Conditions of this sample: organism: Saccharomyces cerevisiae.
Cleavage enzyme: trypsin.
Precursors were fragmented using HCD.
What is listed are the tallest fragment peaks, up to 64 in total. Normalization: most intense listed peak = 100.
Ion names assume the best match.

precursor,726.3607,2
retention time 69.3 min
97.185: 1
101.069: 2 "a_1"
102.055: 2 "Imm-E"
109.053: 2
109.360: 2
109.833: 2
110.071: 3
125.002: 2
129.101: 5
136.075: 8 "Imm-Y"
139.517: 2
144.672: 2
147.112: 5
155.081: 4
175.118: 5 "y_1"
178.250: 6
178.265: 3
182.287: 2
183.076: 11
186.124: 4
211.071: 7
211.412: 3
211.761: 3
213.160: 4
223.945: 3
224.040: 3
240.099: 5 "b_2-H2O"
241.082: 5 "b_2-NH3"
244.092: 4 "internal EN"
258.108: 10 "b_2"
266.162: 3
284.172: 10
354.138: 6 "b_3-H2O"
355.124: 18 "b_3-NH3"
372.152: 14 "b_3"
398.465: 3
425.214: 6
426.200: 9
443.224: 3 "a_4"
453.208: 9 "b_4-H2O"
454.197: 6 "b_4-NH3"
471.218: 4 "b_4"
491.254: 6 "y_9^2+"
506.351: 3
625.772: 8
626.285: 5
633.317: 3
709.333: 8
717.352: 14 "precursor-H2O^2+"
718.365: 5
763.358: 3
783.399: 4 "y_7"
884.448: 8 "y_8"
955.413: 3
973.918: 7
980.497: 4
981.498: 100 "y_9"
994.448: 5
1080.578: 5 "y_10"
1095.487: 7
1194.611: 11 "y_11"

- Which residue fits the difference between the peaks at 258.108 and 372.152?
  The step is 114.044; asparagine (N) has residue mass 114.043 and matches it.

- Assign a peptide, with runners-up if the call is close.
  QENVPTSYTSGLR 99%